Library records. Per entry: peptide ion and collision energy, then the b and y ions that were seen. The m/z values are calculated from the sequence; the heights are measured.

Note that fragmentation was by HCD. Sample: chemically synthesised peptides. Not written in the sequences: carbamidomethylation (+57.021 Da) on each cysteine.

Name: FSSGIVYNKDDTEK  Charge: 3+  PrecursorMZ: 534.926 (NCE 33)
147.113 | 453 y1,
189.105 | 69 y3²⁺,
235.108 | 379 b2,
276.155 | 85 y2,
304.132 | 64 y5²⁺,
377.203 | 209 y3,
425.201 | 33 y7²⁺,
492.230 | 215 y4,
506.733 | 294 y8²⁺,
556.267 | 511 y9²⁺,
556.275 | 511 b10²⁺,
607.257 | 205 y5,
612.809 | 130 y10²⁺,
641.320 | 406 y11²⁺,
684.836 | 999 y12²⁺,
728.352 | 939 y13²⁺,
735.352 | 222 y6,
849.395 | 356 y7,
1012.458 | 553 y8,
1111.527 | 323 y9,
1111.542 | 323 b10

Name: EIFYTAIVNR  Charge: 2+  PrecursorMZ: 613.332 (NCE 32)
175.119 | 85 y1,
243.134 | 338 b2,
289.162 | 76 y2,
337.203 | 5 y6²⁺,
388.230 | 195 y3,
390.202 | 95 b3,
418.735 | 7 y7²⁺,
501.314 | 252 y4,
553.266 | 6 b4,
572.352 | 493 y5,
673.399 | 999 y6,
725.350 | 7 b6,
836.462 | 643 y7,
983.531 | 669 y8

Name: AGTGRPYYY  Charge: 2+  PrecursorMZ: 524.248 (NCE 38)
129.066 | 167 b2,
182.081 | 999 y1,
230.114 | 48 b3,
345.145 | 278 y2,
352.180 | 19 b7²⁺,
443.236 | 371 b5,
540.289 | 63 b6,
605.261 | 69 y4,
703.352 | 551 b7,
761.362 | 46 y5,
818.383 | 410 y6,
866.416 | 223 b8,
919.431 | 320 y7,
976.452 | 395 y8

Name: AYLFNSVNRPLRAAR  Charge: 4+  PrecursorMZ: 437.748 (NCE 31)
175.119 | 18 y1,
235.108 | 89 b2,
237.151 | 1 y4²⁺,
246.156 | 2 y2,
317.193 | 5 y3,
318.530 | 2 y8³⁺,
342.219 | 16 y6²⁺,
348.192 | 9 b3,
351.553 | 2 y9³⁺,
380.563 | 12 y10³⁺,
418.578 | 81 y11³⁺,
420.270 | 4 y7²⁺,
467.600 | 497 y12³⁺,
477.291 | 7 y8²⁺,
505.295 | 999 y13³⁺,
525.291 | 1 b14³⁺,
559.650 | 137 y14³⁺,
570.341 | 39 y10²⁺,
627.363 | 106 y11²⁺,
700.897 | 81 y12²⁺,
757.439 | 7 y13²⁺

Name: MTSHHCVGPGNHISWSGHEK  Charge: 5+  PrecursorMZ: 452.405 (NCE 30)
147.113 | 127 y1,
207.111 | 27 y3²⁺,
233.095 | 97 b2,
276.155 | 128 y2,
279.138 | 21 y5²⁺,
360.846 | 61 y9³⁺,
372.177 | 20 y6²⁺,
377.642 | 50 b6²⁺,
415.693 | 71 y7²⁺,
439.185 | 29 b12³⁺,
450.218 | 180 y12³⁺,
455.687 | 26 b8²⁺,
469.225 | 62 y13³⁺,
470.236 | 240 y4,
472.235 | 26 y8²⁺,
540.765 | 82 y9²⁺,
557.268 | 538 y5,
589.745 | 115 b11²⁺,
594.245 | 60 b5,
597.786 | 31 y10²⁺,
601.278 | 67 y16³⁺,
626.297 | 144 y11²⁺,
646.964 | 48 y17³⁺,
658.275 | 75 b12²⁺,
674.823 | 357 y12²⁺,
703.334 | 519 y13²⁺,
743.347 | 266 y6,
752.868 | 26 y14²⁺,
830.379 | 999 y7,
832.884 | 23 y15²⁺,
910.366 | 26 b8,
943.463 | 172 y8,
1080.522 | 24 y9,
1251.587 | 18 y11

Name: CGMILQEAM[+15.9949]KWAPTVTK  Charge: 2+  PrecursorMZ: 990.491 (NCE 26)
248.160 | 203 y2,
349.100 | 436 b3,
462.184 | 213 b4,
545.329 | 999 y5,
616.366 | 454 y6,
759.903 | 522 y13²⁺,
802.446 | 136 y7,
832.369 | 142 b7,
903.406 | 174 b8,
1148.613 | 235 y10,
1277.656 | 211 y11,
1364.616 | 241 b11,
1435.653 | 205 b12,
1518.798 | 214 y13

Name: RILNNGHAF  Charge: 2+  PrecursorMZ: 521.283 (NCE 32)
166.086 | 177 y1,
237.123 | 102 y2,
270.192 | 15 b2,
306.185 | 51 b5²⁺,
334.696 | 49 b6²⁺,
374.182 | 56 y3,
383.277 | 17 b3,
403.225 | 966 b7²⁺,
431.204 | 17 y4,
438.744 | 335 b8²⁺,
497.319 | 64 b4,
611.362 | 87 b5,
668.384 | 999 b6,
772.374 | 18 y7,
805.443 | 170 b7,
876.480 | 21 b8

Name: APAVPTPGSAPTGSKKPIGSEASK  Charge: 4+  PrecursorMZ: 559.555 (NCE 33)
147.113 | 151 y1,
169.097 | 329 b2,
234.145 | 55 y2,
240.134 | 517 b3,
305.182 | 70 y3,
339.203 | 432 b4,
394.711 | 62 y8²⁺,
434.225 | 69 y4,
436.255 | 36 b5,
462.924 | 523 y14³⁺,
537.303 | 140 b6,
566.972 | 897 y18³⁺,
578.278 | 111 y6,
594.833 | 122 y12²⁺,
600.655 | 104 y19³⁺,
633.006 | 126 y20³⁺,
645.357 | 232 y13²⁺,
691.362 | 112 y7,
693.883 | 999 y14²⁺,
729.402 | 137 y15²⁺,
772.918 | 138 y16²⁺,
772.925 | 138 b17²⁺,
778.409 | 98 b9,
788.415 | 335 y8,
801.428 | 253 y17²⁺,
849.446 | 70 b10,
849.955 | 833 y18²⁺,
916.510 | 66 y9

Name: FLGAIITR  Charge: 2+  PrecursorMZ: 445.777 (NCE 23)
175.119 | 6 y1,
251.671 | 2 y4²⁺,
261.160 | 286 b2,
276.167 | 16 y2,
315.700 | 3 y6²⁺,
318.181 | 48 b3,
372.242 | 21 y7²⁺,
389.218 | 19 b4,
389.251 | 58 y3,
502.335 | 108 y4,
573.372 | 39 y5,
615.386 | 5 b6,
630.393 | 999 y6,
716.434 | 1 b7,
743.477 | 74 y7

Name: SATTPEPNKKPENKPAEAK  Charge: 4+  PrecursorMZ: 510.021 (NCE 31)
147.113 | 53 y1,
159.076 | 441 b2,
218.150 | 264 y2,
258.145 | 77 y5²⁺,
260.124 | 86 b3,
322.192 | 7 y6²⁺,
347.193 | 16 y3,
361.172 | 8 b4,
379.214 | 47 y7²⁺,
418.230 | 22 y4,
484.272 | 260 y13³⁺,
492.261 | 176 y9²⁺,
515.282 | 261 y5,
527.286 | 15 y14³⁺,
556.309 | 39 y10²⁺,
559.637 | 999 y15³⁺,
593.320 | 320 y16³⁺,
620.356 | 39 y11²⁺,
627.002 | 122 y17³⁺,
630.990 | 16 b18³⁺,
643.377 | 21 y6,
650.681 | 38 y18³⁺,
677.378 | 47 y12²⁺,
725.904 | 967 y13²⁺,
757.420 | 31 y7,
790.426 | 68 y14²⁺,
838.952 | 470 y15²⁺,
886.463 | 7 y8,
889.476 | 11 y16²⁺,
983.516 | 180 y9,
1111.611 | 33 y10,
1239.706 | 7 y11